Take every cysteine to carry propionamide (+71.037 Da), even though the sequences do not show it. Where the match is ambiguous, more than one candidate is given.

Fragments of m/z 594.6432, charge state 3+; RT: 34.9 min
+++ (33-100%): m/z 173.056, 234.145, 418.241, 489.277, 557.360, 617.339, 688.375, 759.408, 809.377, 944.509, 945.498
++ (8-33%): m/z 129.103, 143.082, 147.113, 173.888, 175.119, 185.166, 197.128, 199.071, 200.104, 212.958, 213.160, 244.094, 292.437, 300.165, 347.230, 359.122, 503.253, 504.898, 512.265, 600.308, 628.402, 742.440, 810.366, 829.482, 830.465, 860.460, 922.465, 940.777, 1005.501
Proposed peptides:
1. AALAHSEEITAAQAAATR | firm, 99%
Mods: none
Backbone bonds with an ion: 9 of 17
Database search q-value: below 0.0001
Species: Bos taurus
Observed mass: 1780.908 Da
Order not shown by the fragments: L3-E8, A15-T17
Fragment matches: y5 = 489.277, y6 = 617.339, y4 = 418.241, b8 = 809.377, y7 = 688.375, y8 = 759.408, b10-H2O = 1005.501, b10-H2O 2+ = 503.253, b9 = 922.465, y1 = 175.119, b10 2+ = 512.265, y9 = 860.460, y6-H2O 2+ = 300.165, y6-NH3 = 600.308, b2 = 143.082, AQ internal = 200.104
Another precursor seems to contribute: DGADSNAPILSK, 2+, precursor 594.30. Ions: y1 = 147.113, b2 = 173.056, y2 = 234.145, b3 = 244.094, y3 = 347.230, b4 = 359.122, y6 = 628.402, y8 = 829.482, y9 = 944.509

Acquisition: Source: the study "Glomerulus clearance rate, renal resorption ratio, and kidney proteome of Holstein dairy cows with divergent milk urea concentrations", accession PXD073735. This sample is of Bos taurus origin. The sample: strain: German Holstein; material: kidney cortex and medulla; medium: total mixed ration, 15% crude protein. Protein cleavage by trypsin. Tandem mass spectra were obtained on Q Exactive HF.